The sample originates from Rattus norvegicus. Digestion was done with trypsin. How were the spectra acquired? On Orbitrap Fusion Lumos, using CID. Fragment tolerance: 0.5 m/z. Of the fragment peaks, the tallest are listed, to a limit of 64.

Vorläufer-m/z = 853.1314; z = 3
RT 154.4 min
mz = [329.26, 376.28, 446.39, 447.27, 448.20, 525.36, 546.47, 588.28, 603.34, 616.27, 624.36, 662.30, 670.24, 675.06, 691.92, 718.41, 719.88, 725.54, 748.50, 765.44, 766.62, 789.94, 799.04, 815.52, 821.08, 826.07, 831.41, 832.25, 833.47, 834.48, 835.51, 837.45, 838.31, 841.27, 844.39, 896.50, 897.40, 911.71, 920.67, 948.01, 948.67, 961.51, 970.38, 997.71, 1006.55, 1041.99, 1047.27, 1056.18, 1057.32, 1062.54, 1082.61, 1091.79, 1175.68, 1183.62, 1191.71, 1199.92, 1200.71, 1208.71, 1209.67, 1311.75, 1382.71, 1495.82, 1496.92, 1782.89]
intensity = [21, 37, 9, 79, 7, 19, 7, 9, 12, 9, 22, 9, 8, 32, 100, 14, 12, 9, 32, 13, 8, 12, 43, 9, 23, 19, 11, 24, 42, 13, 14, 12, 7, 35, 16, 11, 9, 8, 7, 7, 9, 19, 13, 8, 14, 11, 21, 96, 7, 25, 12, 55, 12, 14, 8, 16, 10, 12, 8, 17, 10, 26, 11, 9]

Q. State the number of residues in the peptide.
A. Residues: 21.

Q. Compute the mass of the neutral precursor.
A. M = (m/z − 1.00728) × 3 = 2556.372 Da.

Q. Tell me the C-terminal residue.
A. K = lysine.

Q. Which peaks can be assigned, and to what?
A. 329.26 -> b1; 376.28 -> y1; 447.27 -> y2; 448.20 -> y2 13C; 525.36 -> b3; 546.47 -> y3; 588.28 -> y9++; 603.34 -> y4; 691.92 -> b12++; 718.41 -> y5; 725.54 -> b5; 748.50 -> b13++; 789.94 -> b14-H2O++; 799.04 -> b14++; 815.52 -> y14-H2O++ or y6-H2O; 833.47 -> y6; 834.48 -> y6 13C; 835.51 -> b6-H2O; 844.39 -> y15-NH3++ or y15-H2O++; 911.71 -> b16-H2O++; 920.67 -> b16++; 961.51 -> y7; 1006.55 -> b18++; 1047.27 -> b19-H2O++; 1056.18 -> b19++; 1062.54 -> y8; 1082.61 -> b20-H2O++; 1091.79 -> b20++; 1175.68 -> y9; 1183.62 -> b10; 1311.75 -> b11; 1382.71 -> b12; 1495.82 -> b13; 1496.92 -> b13 13C

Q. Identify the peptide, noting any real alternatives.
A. [TMT6plex]-VPVVTQGSDAQALTQDDGVAK[TMT6plex] [99%]